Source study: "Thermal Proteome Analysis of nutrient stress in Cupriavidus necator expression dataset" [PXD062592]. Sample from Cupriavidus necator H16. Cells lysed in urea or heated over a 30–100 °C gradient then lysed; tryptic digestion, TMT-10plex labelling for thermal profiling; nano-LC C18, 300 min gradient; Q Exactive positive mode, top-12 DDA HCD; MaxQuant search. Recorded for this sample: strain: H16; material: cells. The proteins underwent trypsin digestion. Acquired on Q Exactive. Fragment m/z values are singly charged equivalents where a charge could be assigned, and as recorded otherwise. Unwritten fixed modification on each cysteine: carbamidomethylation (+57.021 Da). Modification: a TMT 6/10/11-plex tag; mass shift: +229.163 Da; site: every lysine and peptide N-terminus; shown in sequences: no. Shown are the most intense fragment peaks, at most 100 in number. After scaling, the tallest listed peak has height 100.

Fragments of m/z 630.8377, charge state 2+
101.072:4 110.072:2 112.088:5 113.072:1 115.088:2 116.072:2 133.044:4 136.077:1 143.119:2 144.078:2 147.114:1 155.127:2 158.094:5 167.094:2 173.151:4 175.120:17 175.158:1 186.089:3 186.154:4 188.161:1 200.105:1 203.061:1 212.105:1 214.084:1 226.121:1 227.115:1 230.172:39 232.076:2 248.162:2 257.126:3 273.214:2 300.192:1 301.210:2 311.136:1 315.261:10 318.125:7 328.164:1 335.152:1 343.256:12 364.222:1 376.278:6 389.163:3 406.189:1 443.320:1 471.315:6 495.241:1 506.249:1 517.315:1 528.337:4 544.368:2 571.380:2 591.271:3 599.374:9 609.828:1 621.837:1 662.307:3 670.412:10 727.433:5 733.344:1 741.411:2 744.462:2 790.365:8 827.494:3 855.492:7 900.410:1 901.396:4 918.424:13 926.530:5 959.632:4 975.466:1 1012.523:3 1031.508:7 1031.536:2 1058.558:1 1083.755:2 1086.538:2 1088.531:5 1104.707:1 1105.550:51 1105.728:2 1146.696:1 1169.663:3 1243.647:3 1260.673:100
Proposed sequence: LQGAAGQACR (very strong)
Mods: only the fixed ones
Precursor error: +0.1 ppm
Bond coverage: 9 of 9
From protein: Zinc-carboxypeptidase (H16_A1107, Q0KCM3)
Location: 47-56
Annotation: 101.072 immonium Q, 112.088 immonium R-NH3, 133.044 immonium C(cam), 158.094 y_1-NH3, 175.120 y_1, 200.105 int GAA, 230.172 tag ion, 257.126 int QGA, 315.261 a_1, 318.125 y_2-NH3, 328.164 int QGAA, 335.152 y_2, 343.256 b_1, 389.163 y_3-NH3, 406.189 y_3, 443.320 a_2, 471.315 b_2, 528.337 b_3, 571.380 a_4, 591.271 y_5, 599.374 b_4, 621.837 precursor-H2O(2+), 662.307 y_6, 670.412 b_5, 727.433 b_6, 733.344 y_7, 790.365 y_8, 827.494 a_7, 855.492 b_7, 901.396 y_9-NH3, 918.424 y_9, 926.530 b_8, 1260.673 precursor